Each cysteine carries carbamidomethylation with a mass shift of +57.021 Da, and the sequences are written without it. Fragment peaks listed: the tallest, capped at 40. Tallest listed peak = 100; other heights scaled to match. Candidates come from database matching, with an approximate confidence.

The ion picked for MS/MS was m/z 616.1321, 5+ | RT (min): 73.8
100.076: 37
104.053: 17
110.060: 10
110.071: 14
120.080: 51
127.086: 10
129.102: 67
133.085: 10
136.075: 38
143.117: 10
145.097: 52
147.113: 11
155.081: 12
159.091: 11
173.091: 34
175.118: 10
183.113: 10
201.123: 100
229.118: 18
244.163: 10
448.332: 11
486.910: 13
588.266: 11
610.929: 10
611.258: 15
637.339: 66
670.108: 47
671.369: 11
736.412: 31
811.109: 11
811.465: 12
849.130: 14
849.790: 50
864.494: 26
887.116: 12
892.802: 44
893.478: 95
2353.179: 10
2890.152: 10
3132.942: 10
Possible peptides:
- ATDIMDAMLRKLYNVMFAKKVPEHVR, probability 90%
Modifications: none | Chemical formula: C137H226N38O36S3 | Calculated monoisotopic mass: 3075.6184 Da | Mass error: +1.9 ppm | Intensity explained: 52% | Backbone bonds with an ion: 8 of 25 | Species: Homo sapiens | Stretches of unproven order: A1-T2, D3-I4, D6-V15, M16-K19, P22-V25
Fragment ions: 104.053 (Imm-M), 110.071 (Imm-H), 120.080 (Imm-F), 136.075 (Imm-Y), 145.097 (a2), 155.081 (b2-H2O), 173.091 (b2), 175.118 (y1), 201.123 (int. DI-CO), 229.118 (int. DI), 637.339 (y5), 671.369 (y11++), 736.412 (y6), 849.130 (y21+++), 864.494 (y7), 892.802 (y22+++)

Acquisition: Species sampled: Homo sapiens. Sample conditions: material: ejaculated spermatozoa. The proteins underwent trypsin digestion. The spectra were recorded with HCD fragmentation.